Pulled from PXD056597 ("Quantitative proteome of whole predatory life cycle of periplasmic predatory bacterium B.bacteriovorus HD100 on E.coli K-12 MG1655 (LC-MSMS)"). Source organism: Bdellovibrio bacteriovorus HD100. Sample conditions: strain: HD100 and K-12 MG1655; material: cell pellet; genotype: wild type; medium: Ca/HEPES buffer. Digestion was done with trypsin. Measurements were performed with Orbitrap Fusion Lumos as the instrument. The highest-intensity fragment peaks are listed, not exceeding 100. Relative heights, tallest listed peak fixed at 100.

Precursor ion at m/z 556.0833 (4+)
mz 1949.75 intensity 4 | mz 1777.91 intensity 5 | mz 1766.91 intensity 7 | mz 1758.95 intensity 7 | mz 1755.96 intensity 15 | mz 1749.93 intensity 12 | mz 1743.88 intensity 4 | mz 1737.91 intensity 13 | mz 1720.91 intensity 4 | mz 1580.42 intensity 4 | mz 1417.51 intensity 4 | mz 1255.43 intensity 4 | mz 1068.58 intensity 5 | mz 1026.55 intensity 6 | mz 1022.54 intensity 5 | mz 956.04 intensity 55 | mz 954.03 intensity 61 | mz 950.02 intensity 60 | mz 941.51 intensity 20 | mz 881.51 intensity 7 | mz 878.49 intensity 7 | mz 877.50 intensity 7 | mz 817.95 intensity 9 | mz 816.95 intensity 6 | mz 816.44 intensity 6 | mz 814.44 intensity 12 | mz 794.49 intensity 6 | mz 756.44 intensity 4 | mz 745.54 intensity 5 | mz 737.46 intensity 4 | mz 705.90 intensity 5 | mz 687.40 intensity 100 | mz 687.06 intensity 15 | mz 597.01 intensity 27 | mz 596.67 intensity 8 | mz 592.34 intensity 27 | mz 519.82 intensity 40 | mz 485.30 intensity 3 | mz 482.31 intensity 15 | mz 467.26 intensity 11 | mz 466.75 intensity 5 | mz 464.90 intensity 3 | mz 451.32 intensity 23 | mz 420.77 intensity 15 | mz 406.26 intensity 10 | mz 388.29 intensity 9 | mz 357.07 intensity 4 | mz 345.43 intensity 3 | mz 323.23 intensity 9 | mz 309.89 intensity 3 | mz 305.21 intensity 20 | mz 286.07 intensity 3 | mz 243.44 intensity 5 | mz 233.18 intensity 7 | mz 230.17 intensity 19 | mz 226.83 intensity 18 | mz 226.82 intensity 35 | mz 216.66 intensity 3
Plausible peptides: {"(tmtpro)-TTEK(tmtpro)DNLGFRK(tmtpro)": 0.90}
Mods: a TMTpro tag on the N-terminus, a TMTpro tag on K4 and a TMTpro tag on K11 | Chemical formula: C80[13C]21H168N20[15N]6O28 | Share of listed intensity explained: 18% | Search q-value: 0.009 | Source protein: Putative lipoprotein (Bd2031, Q6MLH9) | Species: Bdellovibrio bacteriovorus | Neutral mass: 2220.304 Da
Peak annotations:
mz,ion
451.32,y1
519.82,y6++
406.26,b1
592.34,b5++
705.90,b7++
737.46,y3-NH3
794.49,y4-NH3
877.50,b10-NH3++
305.21,intact tag